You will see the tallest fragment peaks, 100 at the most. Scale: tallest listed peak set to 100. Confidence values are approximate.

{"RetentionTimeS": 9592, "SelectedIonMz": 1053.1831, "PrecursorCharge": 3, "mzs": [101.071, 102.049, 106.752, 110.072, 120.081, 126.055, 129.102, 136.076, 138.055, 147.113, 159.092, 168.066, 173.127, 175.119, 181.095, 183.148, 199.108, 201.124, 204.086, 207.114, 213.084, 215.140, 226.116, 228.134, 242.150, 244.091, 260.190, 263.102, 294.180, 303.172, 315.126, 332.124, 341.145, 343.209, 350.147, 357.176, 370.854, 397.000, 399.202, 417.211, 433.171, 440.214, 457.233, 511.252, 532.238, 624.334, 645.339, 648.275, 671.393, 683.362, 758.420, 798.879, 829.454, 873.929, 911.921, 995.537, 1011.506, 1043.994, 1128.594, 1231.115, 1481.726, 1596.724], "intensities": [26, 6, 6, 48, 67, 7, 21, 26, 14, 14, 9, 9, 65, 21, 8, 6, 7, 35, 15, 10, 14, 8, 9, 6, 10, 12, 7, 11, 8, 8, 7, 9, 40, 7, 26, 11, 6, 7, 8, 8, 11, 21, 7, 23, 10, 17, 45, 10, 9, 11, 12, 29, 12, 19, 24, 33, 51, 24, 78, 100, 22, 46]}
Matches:
1. TVFDSFPDQVAIQLN[Deamidated]DTHPAMAIPELMR - 90%
PTMs: deamidation on N15
Chemical formula: C140H217N35O44S2
Matched intensity: 65%
Backbone bonds with an ion: 10 of 27
Order taken from the database: T1-V2, F3-F6, P7-V10, A11-L14, D16-H18, P19-M21, P24-M27
Fragment annotation: 1231.115 y22²⁺ | 1128.594 y10 | 120.081 immonium F | 173.127 a2 | 1011.506 y18²⁺ | 110.072 immonium H | 1596.724 y14 | 645.339 y5 | 341.145 PDQ internal | 201.124 b2 | 798.879 y14²⁺ | 101.071 immonium Q | 511.252 PDQVA internal | 1481.726 y13 | 175.119 y1 | 440.214 PDQV internal | 624.334 y11-H2O²⁺ | 244.091 DQ internal | 829.454 y7 | 758.420 y6 | 263.102 FD internal | 357.176 QLN[Deamidated] internal | 242.150 IQ internal | 532.238 b5-H2O | 228.134 QV internal

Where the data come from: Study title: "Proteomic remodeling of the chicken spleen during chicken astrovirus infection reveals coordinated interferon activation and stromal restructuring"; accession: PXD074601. The sample under study is from Gallus gallus. Recorded for this sample: strain: specific-pathogen-free White Leghorn; material: spleen; time: 4 days post-infection. Proteolysis: trypsin. Acquisition was done on Q Exactive.